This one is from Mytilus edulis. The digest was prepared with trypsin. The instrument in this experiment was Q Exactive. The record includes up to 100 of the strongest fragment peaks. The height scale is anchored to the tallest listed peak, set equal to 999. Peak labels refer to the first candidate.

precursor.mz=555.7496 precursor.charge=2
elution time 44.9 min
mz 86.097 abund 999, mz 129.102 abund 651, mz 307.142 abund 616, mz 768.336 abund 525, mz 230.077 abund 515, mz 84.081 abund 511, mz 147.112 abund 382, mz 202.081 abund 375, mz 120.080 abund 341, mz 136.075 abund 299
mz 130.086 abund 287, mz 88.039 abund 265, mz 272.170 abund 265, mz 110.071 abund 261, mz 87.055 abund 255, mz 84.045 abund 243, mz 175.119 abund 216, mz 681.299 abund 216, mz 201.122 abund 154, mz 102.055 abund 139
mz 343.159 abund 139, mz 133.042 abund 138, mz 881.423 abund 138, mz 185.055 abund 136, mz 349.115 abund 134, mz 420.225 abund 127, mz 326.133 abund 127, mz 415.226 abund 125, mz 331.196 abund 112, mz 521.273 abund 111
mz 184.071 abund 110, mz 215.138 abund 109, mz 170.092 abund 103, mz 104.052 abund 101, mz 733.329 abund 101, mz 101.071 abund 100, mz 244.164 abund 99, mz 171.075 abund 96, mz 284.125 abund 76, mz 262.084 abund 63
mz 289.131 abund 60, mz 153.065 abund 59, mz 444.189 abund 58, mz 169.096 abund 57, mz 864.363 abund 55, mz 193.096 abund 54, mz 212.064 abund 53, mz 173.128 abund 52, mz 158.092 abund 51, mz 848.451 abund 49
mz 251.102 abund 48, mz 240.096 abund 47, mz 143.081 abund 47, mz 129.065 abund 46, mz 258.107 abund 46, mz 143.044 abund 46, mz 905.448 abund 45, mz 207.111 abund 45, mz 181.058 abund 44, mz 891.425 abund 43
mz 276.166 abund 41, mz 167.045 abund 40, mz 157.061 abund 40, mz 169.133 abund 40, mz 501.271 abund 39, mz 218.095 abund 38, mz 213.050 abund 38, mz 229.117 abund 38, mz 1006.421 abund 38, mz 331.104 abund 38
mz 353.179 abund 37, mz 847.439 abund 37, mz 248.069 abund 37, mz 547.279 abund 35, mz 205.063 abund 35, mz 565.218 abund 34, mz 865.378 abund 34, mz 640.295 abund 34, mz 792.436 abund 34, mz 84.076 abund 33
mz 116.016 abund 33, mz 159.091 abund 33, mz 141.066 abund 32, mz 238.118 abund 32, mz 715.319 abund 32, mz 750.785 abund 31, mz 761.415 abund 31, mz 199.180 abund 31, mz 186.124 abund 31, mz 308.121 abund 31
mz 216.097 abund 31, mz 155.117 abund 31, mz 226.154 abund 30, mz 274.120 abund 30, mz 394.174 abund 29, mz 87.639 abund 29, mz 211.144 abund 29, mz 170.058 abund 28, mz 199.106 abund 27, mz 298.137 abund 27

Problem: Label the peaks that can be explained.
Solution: 147.112 (y1); 307.142 (y2); 420.225 (y3); 521.273 (y4); 681.299 (y5); 768.336 (y6); 881.423 (y7); 230.077 (b2); 343.159 (b3); 129.102 (y1-H2O); 130.086 (y1-NH3); 289.131 (y2-H2O); 212.064 (b2-H2O); 213.050 (b2-NH3); 326.133 (b3-NH3); 87.055 (a1); 202.081 (a2); 173.128 (int LS-CO); 201.122 (int LS); 215.138 (int TI); 229.117 (int DL); 248.069 (int SC(+57.02)); 262.084 (int C(+57.02)T); 274.120 (int IC(+57.02)); 331.104 (int SC(+57.02)T-H2O); 349.115 (int SC(+57.02)T); 84.081 (imm K-NH3); 86.097 (imm L/I); 88.039 (imm D); 133.042 (imm C(cam))

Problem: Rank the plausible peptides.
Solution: {"NDLSC(+57.02)TIC(+57.02)K": "very high"}